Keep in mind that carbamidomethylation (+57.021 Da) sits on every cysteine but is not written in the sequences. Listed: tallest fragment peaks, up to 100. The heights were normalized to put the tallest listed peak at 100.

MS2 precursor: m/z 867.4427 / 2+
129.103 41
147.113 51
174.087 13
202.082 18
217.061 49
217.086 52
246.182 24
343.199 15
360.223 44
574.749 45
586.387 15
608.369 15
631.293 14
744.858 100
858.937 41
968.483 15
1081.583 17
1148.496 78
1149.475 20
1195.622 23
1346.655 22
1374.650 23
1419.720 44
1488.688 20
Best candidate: NSLSHNLSTGDLLNVK, carrying a sodium ion in place of a proton (+21.982 Da) at an undetermined site, 90%
Protein match: Aldehyde-alcohol dehydrogenase (adhE, A0AAX1K2M4)
Position in protein: 438-453
Neutral mass: 1732.871 Da
Identified fragments: {"y_1": 147.113, "y_2": 246.182, "y_3": 360.223, "y_5": 586.387, "y_9": 968.483, "y_10": 1081.583, "y_11": 1195.622, "y_13": 1419.720, "b_2": 202.082, "b_11": 1148.496, "b_11^2+": 574.749, "b_12^2+": 631.293, "b_13": 1374.650, "b_14": 1488.688, "b_14^2+": 744.858, "y_1-H2O": 129.103, "y_3-NH3": 343.199, "a_2": 174.087, "a_13": 1346.655, "prec-NH3^2+": 858.937}

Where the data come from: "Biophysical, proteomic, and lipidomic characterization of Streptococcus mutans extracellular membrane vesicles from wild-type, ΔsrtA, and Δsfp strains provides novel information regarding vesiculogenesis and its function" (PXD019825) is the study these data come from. The biological material was derived from Streptococcus mutans serotype C. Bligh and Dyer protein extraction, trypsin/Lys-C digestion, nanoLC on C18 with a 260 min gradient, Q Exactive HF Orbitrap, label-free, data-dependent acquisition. Sample details: material: cytoplasmic membrane; medium: Terleckyj defined medium; genotype: sfp deletion. Enzymatic digestion was performed using trypsin. Instrument for these spectra: Q Exactive HF.